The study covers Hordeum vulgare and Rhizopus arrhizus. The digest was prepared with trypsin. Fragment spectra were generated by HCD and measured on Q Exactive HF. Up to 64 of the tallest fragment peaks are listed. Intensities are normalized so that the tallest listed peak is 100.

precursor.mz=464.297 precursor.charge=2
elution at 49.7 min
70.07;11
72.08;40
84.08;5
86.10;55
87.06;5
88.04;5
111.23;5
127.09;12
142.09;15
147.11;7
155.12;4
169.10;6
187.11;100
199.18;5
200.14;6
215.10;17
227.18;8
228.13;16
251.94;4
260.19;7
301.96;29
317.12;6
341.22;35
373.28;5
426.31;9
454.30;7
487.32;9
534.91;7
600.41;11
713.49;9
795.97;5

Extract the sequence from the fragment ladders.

At charge 2+, a precursor m/z of 464.297 gives a neutral mass of 926.579 Da.

y ions in order from the C-terminus, measured from water plus a proton (19.018):
y1 147.11: +128.09 = K
y2 260.19: +113.08 = L/I
y3 373.28: +113.09 = L/I
y4 487.32: +114.04 = N
y5 600.41: +113.09 = L/I
y6 713.49: +113.08 = L/I
How far from the last y ion to MH+? 214.10 = a gap (could be D + V, in either order)

Reading, N- to C-terminus: <gap 214.10>LLNLLK (unresolved stretches are given as masses). L stands for leucine or isoleucine, which have the same mass.

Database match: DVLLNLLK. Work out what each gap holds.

DV weighs 214.095, for the gap of 214.10.
Calculated mass 926.580 Da; observed 926.579 Da.

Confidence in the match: 0.99
Fragment assignments: imm. V = 72.08, imm. K-17 = 84.08, imm. L/I = 86.10, imm. N = 87.06, a1 = 88.04, y1 = 147.11, a2 = 187.11, internal LL-28 = 199.18, internal LN-28 = 200.14, b2 = 215.10, internal LL = 227.18, internal LN = 228.13, y2 = 260.19, internal LLN = 341.22, y3 = 373.28, internal LLNL = 454.30, y4 = 487.32, y5 = 600.41, y6 = 713.49